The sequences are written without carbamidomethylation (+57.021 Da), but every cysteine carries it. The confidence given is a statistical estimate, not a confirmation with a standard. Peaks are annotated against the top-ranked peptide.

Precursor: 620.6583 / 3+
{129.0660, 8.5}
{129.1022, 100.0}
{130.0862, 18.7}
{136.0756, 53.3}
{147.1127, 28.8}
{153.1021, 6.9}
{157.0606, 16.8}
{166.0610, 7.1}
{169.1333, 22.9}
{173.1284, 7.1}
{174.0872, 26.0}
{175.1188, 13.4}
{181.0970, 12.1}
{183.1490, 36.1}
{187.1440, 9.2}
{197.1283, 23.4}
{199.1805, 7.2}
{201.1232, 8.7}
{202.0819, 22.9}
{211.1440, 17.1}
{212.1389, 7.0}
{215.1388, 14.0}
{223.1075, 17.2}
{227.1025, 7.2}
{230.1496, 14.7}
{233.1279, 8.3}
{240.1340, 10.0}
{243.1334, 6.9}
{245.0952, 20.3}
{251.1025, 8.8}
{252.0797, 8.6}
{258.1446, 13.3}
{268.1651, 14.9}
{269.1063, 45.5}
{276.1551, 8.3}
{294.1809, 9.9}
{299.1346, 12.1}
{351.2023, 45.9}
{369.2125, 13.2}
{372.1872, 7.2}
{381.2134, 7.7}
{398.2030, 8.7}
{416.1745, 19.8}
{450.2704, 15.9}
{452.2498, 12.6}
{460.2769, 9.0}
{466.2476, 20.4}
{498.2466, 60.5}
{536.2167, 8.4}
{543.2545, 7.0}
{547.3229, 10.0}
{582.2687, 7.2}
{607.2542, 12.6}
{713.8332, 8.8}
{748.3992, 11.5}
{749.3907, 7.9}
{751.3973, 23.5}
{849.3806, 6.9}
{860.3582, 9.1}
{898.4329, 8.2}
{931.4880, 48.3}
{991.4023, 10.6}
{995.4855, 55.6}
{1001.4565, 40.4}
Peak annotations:
147.11: y1 +K
276.16: y2 +E
460.28: y4 +AL
751.40: y6 +YQ
898.43: y7 +M(ox)
995.49: y8 +P
498.25: y8++
202.08: b2 +NS
299.13: b3 +P
398.20: b4 +V
129.10: y1-H2O
130.09: y1-NH3
258.14: y2-H2O
931.49: y8-CH4SO
466.25: y8-CH4SO++
748.40: b8-H2O
174.09: a2
268.17: PIG internal
369.21: PIGT internal
536.22: PM(ox)YQ internal
607.25: PM(ox)YQA internal
136.08: Imm-Y
Peptide: NSPVPIGTVPM(ox)YQALEK, 99%
Mods: oxidation on M11 | Calculated mass: 1858.9499 Da | Precursor mass error: +1.7 ppm | Explained intensity: 49% | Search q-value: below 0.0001 | Source protein: Phosphomethylpyrimidine synthase (thiC, B6EGV1) | Species: Aliivibrio salmonicida | Precursor neutral mass: 1858.953 Da | Order not shown by the fragments: N1-S2, P5-V9, Y12-Q13, A14-L15
Likely co-fragmented peptide: MHFFTYNLKQDVEITTKPYSSDASFK/5 at m/z 620.31, with b2 269.11, y2 294.18, y3 381.21, b3 416.17, y4 452.25, y9 1001.46

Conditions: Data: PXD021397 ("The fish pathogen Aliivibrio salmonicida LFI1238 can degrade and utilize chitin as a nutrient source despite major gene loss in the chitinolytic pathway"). The origin of the sample is Aliivibrio salmonicida LFI1238. Conditions of this sample: strain: LFI1238; medium: minimal medium with 1% beta-chitin as sole carbon source; time: mid-exponential phase. Protein cleavage by trypsin. Fragmentation was carried out by HCD, with Q Exactive as the instrument.